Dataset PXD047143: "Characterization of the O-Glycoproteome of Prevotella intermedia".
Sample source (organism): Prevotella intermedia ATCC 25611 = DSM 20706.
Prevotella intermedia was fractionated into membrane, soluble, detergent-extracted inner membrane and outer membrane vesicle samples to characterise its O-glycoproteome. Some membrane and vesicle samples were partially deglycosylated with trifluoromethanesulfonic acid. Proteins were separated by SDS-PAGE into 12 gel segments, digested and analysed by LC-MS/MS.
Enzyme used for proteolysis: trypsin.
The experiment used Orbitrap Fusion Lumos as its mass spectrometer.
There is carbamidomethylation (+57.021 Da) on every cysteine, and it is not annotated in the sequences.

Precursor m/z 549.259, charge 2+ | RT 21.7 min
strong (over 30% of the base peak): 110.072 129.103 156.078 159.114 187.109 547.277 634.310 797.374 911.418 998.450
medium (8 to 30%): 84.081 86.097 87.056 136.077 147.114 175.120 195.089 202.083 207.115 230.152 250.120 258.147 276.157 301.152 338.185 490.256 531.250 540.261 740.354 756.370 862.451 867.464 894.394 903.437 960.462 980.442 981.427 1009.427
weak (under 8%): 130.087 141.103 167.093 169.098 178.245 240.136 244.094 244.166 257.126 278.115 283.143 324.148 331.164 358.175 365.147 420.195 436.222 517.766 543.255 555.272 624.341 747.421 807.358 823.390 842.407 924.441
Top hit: HGFGGVGQTTH
P(correct): 99%
Not ruled out: none
Modified residues: none
Elemental formula: C47H68N16O15
Explained intensity: 19%
Bond coverage: 7 of 10
From protein: Large ribosomal subunit protein uL3 (rplC, A0A0S3UJT6)
Order not fixed by the main ion series: G4-V6, G7-Q8
What each peak is:
110.072 → imm(H)
156.078 → y1
167.093 → a2
195.089 → b2
257.126 → y2
324.148 → b3-18
358.175 → y3
540.261 → p-18^2+
543.255 → y5
555.272 → b6
740.354 → b8
756.370 → y8
823.390 → b9-18
903.437 → y9
924.441 → b10-18
960.462 → y10